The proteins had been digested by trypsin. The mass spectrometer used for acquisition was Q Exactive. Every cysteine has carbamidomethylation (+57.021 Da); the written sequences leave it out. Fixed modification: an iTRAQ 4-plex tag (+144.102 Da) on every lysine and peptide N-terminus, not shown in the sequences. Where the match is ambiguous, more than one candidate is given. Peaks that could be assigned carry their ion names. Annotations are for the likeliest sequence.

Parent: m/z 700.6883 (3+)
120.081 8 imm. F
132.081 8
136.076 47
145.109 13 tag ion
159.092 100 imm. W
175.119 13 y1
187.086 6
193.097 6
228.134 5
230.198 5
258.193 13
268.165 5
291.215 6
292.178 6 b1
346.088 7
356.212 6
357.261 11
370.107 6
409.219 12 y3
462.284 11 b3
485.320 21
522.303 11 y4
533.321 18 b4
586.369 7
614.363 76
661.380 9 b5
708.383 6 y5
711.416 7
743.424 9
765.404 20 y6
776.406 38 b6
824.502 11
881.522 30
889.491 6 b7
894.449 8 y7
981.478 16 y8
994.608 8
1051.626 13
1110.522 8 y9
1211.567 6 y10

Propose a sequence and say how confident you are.
FLGAQDLTESEGWLSFR, 0.99